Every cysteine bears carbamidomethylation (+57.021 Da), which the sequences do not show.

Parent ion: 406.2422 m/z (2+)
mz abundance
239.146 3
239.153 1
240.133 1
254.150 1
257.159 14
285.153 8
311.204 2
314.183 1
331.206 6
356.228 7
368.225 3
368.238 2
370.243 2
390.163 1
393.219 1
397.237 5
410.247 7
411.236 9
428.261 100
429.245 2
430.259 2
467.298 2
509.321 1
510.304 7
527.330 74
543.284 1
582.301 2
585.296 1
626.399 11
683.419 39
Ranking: {"GAGVVPVGR": 0.99}
Mods: none | Precursor mass error: -1.6 ppm | Matched intensity: 87% | Bond coverage: 5 of 8 | Protein match: Elongation factor 1-alpha (tuf, A0ABY6HQ50) | Location: 247-255 | Organism: Candidatus Lokiarchaeum | Precursor neutral mass: 810.470 Da
Ions assigned:
y3 331.206
y4 428.261
y5 527.330
y6 626.399
y7 683.419
b4 285.153
y3-NH3 314.183
y4-NH3 411.236
y5-NH3 510.304
a4 257.159
prec-H2O 2+ 397.237
PVG internal 254.150

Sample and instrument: The sample originates from Candidatus Lokiarchaeum ossiferum. Digestion of the proteins employed trypsin. The instrument was timsTOF HT.